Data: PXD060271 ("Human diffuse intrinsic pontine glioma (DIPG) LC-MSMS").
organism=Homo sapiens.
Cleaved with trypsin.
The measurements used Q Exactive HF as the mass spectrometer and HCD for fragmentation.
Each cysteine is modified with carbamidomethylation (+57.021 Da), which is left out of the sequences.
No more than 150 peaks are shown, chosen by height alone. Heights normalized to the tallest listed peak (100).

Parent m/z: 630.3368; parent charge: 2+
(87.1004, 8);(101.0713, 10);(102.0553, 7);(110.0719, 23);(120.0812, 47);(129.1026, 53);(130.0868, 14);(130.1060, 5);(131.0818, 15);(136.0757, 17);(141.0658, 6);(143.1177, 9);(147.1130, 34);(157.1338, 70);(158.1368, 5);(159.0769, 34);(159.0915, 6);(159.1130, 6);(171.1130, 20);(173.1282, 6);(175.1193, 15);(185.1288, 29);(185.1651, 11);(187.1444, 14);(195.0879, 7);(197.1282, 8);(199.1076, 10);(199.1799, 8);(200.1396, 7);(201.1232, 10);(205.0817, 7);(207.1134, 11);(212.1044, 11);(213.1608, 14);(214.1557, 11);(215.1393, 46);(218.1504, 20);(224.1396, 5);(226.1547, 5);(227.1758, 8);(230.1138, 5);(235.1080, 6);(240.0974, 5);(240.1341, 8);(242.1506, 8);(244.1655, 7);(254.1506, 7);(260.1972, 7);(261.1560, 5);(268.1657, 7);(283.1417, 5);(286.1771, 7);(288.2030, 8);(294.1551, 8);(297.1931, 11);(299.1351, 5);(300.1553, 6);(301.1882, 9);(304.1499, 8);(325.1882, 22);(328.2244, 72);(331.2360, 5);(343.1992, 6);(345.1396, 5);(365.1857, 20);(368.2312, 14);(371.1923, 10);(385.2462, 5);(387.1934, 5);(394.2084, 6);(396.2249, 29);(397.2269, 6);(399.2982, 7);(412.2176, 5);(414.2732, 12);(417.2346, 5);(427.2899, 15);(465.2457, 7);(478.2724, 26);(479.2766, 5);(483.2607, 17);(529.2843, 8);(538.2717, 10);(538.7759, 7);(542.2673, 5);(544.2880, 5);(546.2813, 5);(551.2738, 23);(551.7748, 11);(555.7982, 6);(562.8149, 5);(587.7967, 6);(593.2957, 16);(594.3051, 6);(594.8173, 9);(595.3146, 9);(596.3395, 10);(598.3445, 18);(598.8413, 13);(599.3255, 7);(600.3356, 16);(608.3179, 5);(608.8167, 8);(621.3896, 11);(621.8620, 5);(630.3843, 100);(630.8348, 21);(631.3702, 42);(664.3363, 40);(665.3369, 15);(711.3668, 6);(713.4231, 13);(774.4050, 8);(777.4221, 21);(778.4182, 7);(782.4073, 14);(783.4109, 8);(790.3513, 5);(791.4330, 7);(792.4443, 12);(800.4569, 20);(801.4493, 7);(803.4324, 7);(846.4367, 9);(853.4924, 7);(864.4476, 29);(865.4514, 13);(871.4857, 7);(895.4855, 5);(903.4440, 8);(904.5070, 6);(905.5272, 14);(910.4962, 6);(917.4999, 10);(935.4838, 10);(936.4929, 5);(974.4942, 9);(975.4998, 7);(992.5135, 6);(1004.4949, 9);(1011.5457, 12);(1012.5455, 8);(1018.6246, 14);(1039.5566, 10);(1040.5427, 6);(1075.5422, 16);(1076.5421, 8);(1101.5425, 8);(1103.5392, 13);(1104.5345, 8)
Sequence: AITGAS[Dehydrated]LADIM[Oxidation]AK
Assignment confidence: 0.35
Next best: AIT[Dehydrated]GASLADIM[Oxidation]AK (prob. 0.15)
Positional isomers that this scan does not fully resolve.
Measured neutral mass: 1258.659 Da
Fragment ions for the leading candidate:
129.1026 → y1-H2O
130.0868 → y1-NH3
130.1060 → y1-H2O M+1
147.1130 → y1
157.1338 → a2
158.1368 → a2 M+1
185.1288 → b2
200.1396 → y2-H2O
201.1232 → y2-NH3
212.1044 → int TGA-H2O
218.1504 → y2
230.1138 → int TGA
254.1506 → int AS[Dehydrated]L
268.1657 → b3-H2O
286.1771 → b3
299.1351 → int TGAS[Dehydrated]
300.1553 → int LAD
301.1882 → y3-CH4SO
325.1882 → b4-H2O
343.1992 → b4
365.1857 → y3
396.2249 → b5-H2O
397.2269 → b5-H2O M+1
414.2732 → y4-CH4SO
465.2457 → b6-H2O
478.2724 → y4
479.2766 → y4 M+1
483.2607 → b6
538.2717 → y11²⁺
538.7759 → y11²⁺ M+1
593.2957 → y5
594.8173 → y12²⁺
595.3146 → y12²⁺ M+1
596.3395 → b7
600.3356 → y6-CH4SO
664.3363 → y6
665.3369 → y6 M+1
713.4231 → y7-CH4SO
777.4221 → y7
782.4073 → b9
783.4109 → b9 M+1
846.4367 → y8
895.4855 → b10
910.4962 → y10-CH4SO
974.4942 → y10
975.4998 → y10 M+1
1011.5457 → y11-CH4SO
1012.5455 → y11-CH4SO M+1
1075.5422 → y11
1076.5421 → y11 M+1